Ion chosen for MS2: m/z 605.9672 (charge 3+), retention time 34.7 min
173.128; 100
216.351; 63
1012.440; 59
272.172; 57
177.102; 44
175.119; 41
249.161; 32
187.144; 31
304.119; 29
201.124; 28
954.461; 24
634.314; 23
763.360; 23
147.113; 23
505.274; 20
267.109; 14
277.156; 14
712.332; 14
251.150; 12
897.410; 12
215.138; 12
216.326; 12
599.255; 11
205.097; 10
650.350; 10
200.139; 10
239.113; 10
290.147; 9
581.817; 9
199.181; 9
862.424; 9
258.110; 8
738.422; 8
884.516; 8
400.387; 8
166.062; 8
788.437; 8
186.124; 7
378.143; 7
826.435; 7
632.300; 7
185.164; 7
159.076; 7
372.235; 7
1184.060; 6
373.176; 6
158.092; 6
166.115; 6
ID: GFQEHIIEVEESKDR
Confidence: secure, 99%
Mods: none
Elemental formula: C78H122N22O28
Theoretical neutral mass: 1814.8799 Da
Precursor mass error: -0.1 ppm
Bond coverage: 9 of 14
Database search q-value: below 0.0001
From protein: Nucleoprotein TPR (TPR, A0AAA9T4R9)
Residues: 399-413
Measured neutral mass: 1814.880 Da
Stretches of unproven order: G1-F2, Q3-H5, I7-E8, S12-K13
Peaks accounted for: 158.09 = y1-NH3 | 175.12 = y1 | 177.10 = a2 | 205.10 = b2 | 290.15 = y2 | 373.18 = y6-H2O^2 | 505.27 = y4 | 599.26 = b5 | 634.31 = y5 | 712.33 = b6 | 763.36 = y6 | 862.42 = y7 | 954.46 = b8

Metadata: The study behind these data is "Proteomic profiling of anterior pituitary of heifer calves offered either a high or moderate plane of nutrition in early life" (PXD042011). The origin of the sample is Bos taurus. The sample: material: anterior pituitary; time: 21 weeks of age. The digest was prepared with trypsin. The fragmentation method was HCD, and the measurements were made on Q Exactive HF.